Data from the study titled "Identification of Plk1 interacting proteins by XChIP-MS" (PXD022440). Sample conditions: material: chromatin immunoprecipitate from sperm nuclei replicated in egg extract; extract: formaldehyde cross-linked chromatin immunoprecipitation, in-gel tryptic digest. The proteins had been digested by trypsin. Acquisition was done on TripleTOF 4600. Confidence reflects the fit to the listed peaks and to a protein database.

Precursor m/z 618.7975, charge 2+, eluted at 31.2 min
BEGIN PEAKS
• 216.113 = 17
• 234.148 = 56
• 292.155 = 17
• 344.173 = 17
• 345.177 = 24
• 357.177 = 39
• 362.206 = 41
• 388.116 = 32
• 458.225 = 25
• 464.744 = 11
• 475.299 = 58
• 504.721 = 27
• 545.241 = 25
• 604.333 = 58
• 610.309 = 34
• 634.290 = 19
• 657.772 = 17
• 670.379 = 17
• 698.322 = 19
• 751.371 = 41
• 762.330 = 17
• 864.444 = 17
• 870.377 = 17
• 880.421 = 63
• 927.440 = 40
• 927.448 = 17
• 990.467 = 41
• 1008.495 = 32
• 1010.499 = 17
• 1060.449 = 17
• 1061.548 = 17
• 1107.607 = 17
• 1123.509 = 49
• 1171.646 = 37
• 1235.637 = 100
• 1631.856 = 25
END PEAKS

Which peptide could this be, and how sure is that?
LDQEM(ox)EIQSK
Est. probability: 0.99

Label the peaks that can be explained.
880.42: y7; 475.30: y4; 604.33: y5; 234.15: y2; 1123.51: y9; 362.21: y3; 751.37: y6; 990.47: y8-H2O; 357.18: b3; 458.23: int(EIQS); 345.18: y3-NH3